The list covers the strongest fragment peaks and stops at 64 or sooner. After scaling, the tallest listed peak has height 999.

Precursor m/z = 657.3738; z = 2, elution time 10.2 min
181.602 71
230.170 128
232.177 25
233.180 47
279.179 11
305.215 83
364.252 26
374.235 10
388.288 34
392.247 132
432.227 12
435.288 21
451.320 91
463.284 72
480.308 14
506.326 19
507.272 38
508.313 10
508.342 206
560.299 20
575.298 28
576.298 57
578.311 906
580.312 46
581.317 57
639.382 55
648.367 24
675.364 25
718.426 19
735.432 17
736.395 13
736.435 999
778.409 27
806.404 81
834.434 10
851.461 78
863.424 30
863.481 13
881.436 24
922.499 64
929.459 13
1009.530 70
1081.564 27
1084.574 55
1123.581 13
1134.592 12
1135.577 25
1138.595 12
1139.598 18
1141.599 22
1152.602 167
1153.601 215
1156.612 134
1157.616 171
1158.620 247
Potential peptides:
* (tmtpro)-SADPMGK(tmtpro) 0.99
Modified residues: a TMTpro tag on the N-terminus and a TMTpro tag on K7
Error: +1.8 ppm
Share of listed intensity explained: 61%
Bond coverage: 6 of 6
From protein: Tyrosine-protein phosphatase non-receptor type 12 (Ptpn12, P35831)
Organism: Mus musculus
Measured neutral mass: 1312.733 Da
Order not shown by the fragments: none
Interpreted peaks: 451.320 y1 +K(tmtpro) | 508.342 y2 +G | 639.382 y3 +M | 736.435 y4 +P | 851.461 y5 +D | 922.499 y6 +A | 392.247 b1 +(tmtpro)-S | 463.284 b2 +A | 578.311 b3 +D | 675.364 b4 +P | 806.404 b5 +M | 863.424 b6 +G | 718.426 y4-H2O | 834.434 y5-NH3 | 560.299 b3-H2O | 364.252 a1 | 435.288 a2 | 778.409 a5 | 648.367 prec-H2O++ | 305.215 intact tag

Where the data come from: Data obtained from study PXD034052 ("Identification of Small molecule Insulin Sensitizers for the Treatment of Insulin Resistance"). The sample was obtained from Mus musculus. Recorded for this sample: multiplex: pooled TMTpro-16plex channels of mixed experimental conditions. Peptides were produced with trypsin as the protease. Acquisition details: instrument Orbitrap Eclipse, fragmentation HCD.